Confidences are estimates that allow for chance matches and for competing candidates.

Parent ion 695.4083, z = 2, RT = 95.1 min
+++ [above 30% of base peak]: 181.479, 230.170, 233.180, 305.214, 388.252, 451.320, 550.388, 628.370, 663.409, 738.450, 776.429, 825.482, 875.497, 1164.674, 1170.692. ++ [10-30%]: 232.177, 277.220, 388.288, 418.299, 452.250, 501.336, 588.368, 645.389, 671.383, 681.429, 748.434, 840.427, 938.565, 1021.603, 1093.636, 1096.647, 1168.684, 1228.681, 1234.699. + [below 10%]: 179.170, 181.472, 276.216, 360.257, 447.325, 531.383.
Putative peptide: (tmtpro)-M(ox)LSGMVK(tmtpro) (very strong, 99%)
Modified residues: a TMTpro tag on the N-terminus, oxidation on M1 and a TMTpro tag on K7
Formula: C48[13C]14H110N10[15N]4O16S2
Precursor mass error: +0.3 ppm
Matched intensity: 50%
Bond coverage: 6 of 6
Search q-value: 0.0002
Protein match: Lysine--tRNA ligase (Kars1, Q99MN1)
Location: 355-361
Species: Mus musculus
Precursor neutral mass: 1388.802 Da
Marked peaks:
- 451.320: y_1
- 550.388: y_2
- 681.429: y_3
- 738.450: y_4
- 825.482: y_5
- 938.565: y_6
- 452.250: b_1
- 840.427: b_5
- 501.336: b_2-CH4SO
- 588.368: b_3-CH4SO
- 645.389: b_4-CH4SO
- 776.429: b_5-CH4SO
- 875.497: b_6-CH4SO
- 663.409: parent-CH4SO++
- 305.214: tag ion

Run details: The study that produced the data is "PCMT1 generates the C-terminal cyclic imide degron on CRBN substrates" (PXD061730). Organisms in this study: Homo sapiens and Mus musculus. Sample conditions: run type: fraction series; material: hippocampus; tmt channels: wild type and Crbn knockout mice (4 each); fraction: 10. Enzymatic digestion was performed using trypsin. Fragmentation: HCD; instrument: Orbitrap Eclipse.